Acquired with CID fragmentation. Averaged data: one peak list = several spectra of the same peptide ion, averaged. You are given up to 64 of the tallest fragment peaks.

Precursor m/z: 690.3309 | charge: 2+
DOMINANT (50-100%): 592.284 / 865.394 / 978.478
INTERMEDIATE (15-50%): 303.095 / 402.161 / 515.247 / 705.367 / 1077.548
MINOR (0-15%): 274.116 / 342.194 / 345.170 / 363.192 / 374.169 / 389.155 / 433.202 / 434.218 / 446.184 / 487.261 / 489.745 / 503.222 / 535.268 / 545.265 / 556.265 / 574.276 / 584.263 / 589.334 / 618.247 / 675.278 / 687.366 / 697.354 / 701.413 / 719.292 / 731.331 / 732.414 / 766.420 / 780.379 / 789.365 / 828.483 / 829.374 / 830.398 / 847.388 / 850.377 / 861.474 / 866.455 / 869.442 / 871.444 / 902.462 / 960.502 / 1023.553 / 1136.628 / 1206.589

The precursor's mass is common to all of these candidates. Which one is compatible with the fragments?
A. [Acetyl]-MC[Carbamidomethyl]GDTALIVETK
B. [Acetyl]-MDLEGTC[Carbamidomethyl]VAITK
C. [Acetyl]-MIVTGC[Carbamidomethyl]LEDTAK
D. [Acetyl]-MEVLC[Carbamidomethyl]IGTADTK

Answer: D
Matched b and y ions per candidate: 2 for A, 4 for B, 3 for C and 14 for D.

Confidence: near certain
Fragment assignments: 865.394 y8, 978.478 y9, 592.284 y6, 705.367 y7, 402.161 b3, 303.095 b2, 1077.548 y10, 515.247 b4, 535.268 y5, 433.202 y8(2+), 434.218 y4, 374.169 a3, 675.278 b5, 574.276 y6-H2O, 274.116 internal LC[Carbamidomethyl], 687.366 y7-H2O, 1206.589 y11, 342.194 internal EVL, 847.388 y8-H2O, 489.745 y9(2+), 389.155 internal TADT, 345.170 y3-H2O